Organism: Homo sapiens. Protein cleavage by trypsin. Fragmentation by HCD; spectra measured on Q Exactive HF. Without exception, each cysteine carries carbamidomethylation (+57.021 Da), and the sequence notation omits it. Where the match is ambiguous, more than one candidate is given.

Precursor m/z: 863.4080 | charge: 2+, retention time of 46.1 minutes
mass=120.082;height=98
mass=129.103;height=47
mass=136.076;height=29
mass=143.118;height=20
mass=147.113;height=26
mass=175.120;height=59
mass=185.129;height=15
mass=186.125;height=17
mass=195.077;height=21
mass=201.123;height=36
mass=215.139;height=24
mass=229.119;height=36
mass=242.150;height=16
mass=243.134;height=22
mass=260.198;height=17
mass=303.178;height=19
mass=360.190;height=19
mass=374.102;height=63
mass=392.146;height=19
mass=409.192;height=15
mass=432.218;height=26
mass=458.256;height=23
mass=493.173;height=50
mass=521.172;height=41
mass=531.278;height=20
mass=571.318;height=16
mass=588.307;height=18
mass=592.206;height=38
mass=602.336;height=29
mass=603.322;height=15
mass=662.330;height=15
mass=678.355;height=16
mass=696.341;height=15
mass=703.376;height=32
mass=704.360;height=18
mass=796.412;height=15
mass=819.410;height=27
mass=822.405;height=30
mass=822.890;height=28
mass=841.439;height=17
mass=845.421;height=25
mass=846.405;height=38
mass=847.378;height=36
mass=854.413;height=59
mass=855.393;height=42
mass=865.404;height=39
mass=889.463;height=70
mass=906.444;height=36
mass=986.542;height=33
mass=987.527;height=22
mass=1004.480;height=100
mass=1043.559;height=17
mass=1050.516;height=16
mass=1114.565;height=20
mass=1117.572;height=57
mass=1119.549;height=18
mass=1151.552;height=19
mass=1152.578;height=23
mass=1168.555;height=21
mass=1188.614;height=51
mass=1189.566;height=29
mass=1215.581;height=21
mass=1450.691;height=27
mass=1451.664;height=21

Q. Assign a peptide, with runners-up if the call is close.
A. QM[Oxidation]DFAIDWTAVEAGR
Assignment confidence: 99%

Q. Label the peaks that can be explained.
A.
- y9, 1004.48
- imm(F), 120.08
- y8, 889.46
- b3-17, 374.10
- y1, 175.12
- y10, 1117.57
- y11, 1188.61
- b4-17, 521.17
- b5-17, 592.21
- y7, 703.38
- y6, 602.34
- y13, 1450.69
- y4, 432.22
- y5, 531.28
- y3, 303.18

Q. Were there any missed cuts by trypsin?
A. None.